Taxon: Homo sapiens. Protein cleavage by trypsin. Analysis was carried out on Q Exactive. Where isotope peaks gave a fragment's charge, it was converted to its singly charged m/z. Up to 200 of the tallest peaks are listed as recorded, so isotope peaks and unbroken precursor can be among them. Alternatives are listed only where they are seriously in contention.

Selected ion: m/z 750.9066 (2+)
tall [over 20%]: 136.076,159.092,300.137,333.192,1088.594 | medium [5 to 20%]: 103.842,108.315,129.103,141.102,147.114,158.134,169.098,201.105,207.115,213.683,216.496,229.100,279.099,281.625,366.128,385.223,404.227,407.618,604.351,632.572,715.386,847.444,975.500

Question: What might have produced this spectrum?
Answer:
1) APMILNGVC[Carbamidomethyl]VIWK	almost certain, 99%

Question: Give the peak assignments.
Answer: 147.114 = y1; 333.192 = y2; 975.500 = y8; 1088.594 = y9; 715.386 = y12^2; 169.098 = b2; 300.137 = b3; 129.103 = y1-H2O; 141.102 = a2; 201.105 = int PM-CO; 229.100 = int PM; 159.092 = immonium W

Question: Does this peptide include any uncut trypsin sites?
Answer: None.

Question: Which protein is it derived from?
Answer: Core-binding factor subunit beta (CBFB, Q13951), residues 99 to 111.